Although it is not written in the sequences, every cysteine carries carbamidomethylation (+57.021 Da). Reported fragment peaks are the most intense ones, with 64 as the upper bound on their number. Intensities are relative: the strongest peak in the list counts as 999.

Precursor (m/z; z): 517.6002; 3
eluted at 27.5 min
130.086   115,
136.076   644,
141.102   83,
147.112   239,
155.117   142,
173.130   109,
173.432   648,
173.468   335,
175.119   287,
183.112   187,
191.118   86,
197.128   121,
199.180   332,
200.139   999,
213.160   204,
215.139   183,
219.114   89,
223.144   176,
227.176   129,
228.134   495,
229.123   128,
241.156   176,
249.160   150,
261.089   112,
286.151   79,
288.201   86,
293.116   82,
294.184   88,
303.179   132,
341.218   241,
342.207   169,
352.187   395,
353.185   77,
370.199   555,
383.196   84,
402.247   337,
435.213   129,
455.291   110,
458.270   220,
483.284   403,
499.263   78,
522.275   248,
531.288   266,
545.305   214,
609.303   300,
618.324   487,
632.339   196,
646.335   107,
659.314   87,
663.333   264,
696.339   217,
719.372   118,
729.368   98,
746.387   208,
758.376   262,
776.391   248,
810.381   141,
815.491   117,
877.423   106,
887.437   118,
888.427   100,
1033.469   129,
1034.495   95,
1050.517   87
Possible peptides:
* NIIIDATNSSSM(ox)LR (0.99)
Mods: oxidation on M12 | Elemental formula: C63H111N19O24S | Precursor mass error: +1.1 ppm | Bond coverage: 8 of 13 | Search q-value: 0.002 | From protein: DNA polymerase III, beta subunit (dnaN, D5RAM5) | Residues: 331-344 | Organism: Fusobacterium nucleatum | Neutral mass: 1549.779 Da | Order not shown by the fragments: N1-I2, I4-T7, S11-M12
Fragment assignments: 175.119 (y1), 200.139 (a2), 228.134 (b2), 288.201 (y2), 341.218 (b3), 458.270 (y4-CH4SO), 522.275 (y4), 545.305 (y5-CH4SO), 609.303 (y5), 632.339 (y6-CH4SO), 696.339 (y6), 810.381 (y7)

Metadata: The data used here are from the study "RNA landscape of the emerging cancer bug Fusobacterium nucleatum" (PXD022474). The sample under study is from Fusobacterium nucleatum subsp. nucleatum ATCC 23726. The digesting enzyme was trypsin. Fragmentation was carried out by HCD, with Orbitrap Fusion as the instrument.